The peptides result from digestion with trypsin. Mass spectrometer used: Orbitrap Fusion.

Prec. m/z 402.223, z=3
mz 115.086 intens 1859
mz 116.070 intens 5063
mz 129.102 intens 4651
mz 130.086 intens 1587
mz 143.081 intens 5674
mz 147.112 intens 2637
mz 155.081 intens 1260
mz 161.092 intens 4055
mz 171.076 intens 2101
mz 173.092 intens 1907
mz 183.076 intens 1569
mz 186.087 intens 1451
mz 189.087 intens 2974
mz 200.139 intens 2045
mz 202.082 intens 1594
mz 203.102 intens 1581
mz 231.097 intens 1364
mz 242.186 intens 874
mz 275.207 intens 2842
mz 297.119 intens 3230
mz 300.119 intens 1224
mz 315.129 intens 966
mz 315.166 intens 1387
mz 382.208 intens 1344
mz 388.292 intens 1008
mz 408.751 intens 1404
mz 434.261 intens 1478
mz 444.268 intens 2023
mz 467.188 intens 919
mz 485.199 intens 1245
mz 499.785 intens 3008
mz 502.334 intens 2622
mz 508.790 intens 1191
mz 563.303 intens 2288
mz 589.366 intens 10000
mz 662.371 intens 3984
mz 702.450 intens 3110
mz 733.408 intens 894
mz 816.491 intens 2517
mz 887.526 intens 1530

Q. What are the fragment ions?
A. 147.112: y1 +K, 275.207: y2 +K, 388.292: y3 +I, 502.334: y4 +N, 589.366: y5 +S, 702.450: y6 +I, 816.491: y7 +N, 408.751: y7^2, 887.526: y8 +A, 444.268: y8^2, 508.790: y9^2 +E, 189.087: b2 +ST, 129.102: y1-H2O, 130.086: y1-NH3, 499.785: y9-H2O^2, 171.076: b2-H2O, 300.119: b3-H2O, 485.199: b5-H2O, 161.092: a2, 186.087: internal AN, 202.082: internal SN, 203.102: internal TE-CO, 231.097: internal TE, 242.186: internal IK, 297.119: internal EAN-H2O, 315.129: internal EAN, 315.166: internal NIS

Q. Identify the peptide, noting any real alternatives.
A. STEANISNIKK
Confidence: 0.99
Further peaks fit a co-eluting peptide: AAVESLSK [z=2] - 143.081: b2, 434.261: y4, 563.303: y5, 662.371: y6, 733.408: y7